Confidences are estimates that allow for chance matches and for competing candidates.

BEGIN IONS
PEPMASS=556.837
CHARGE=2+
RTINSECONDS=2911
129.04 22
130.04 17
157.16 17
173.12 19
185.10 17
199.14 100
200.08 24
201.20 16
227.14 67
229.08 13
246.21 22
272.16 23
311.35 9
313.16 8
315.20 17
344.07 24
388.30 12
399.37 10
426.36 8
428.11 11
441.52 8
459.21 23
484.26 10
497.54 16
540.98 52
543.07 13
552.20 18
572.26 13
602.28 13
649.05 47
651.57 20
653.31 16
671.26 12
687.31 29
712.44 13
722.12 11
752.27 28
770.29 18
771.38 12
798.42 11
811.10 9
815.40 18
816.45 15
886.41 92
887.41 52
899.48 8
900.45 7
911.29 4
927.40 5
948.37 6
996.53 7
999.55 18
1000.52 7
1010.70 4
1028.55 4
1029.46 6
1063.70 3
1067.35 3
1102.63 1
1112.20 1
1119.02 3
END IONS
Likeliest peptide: ILAQDIAQLK (99%)
Mods: none
Chemical formula: C50H89N13O15
Monoisotopic mass: 1111.6601 Da
Explained intensity: 43%
Precursor neutral mass: 1111.659 Da
Order taken from the database: Q8-K10
Peak annotations: y3 = 388.30, y4 = 459.21, y5 = 572.26, y6 = 687.31, y6²⁺ = 344.07, y7 = 815.40, y8 = 886.41, y9 = 999.55, b2 = 227.14, y1-H2O = 129.04, b9-H2O = 948.37, a2 = 199.14, y8 isotope = 887.41, y9 isotope = 1000.52

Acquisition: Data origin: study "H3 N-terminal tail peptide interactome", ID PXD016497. Species: Xenopus laevis. The study asks why the histone variant H3.3, and in particular its serine 31, is required for Xenopus gastrulation. Biotinylated H3.3 N-terminal tail peptides (wild type, S31A, phospho-mimic S31D) were used as baits in pull-downs from interphase or mitotic Xenopus egg extracts to identify proteins attracted or repelled by the S31 change. Recorded for this sample: material: egg extract; extract: biotinylated H3.3 N-terminal tail peptide pull-down, streptavidin beads. Digest: trypsin. Fragmentation was carried out by HCD, with Orbitrap Fusion as the instrument. Fragment tolerance: 0.5 m/z.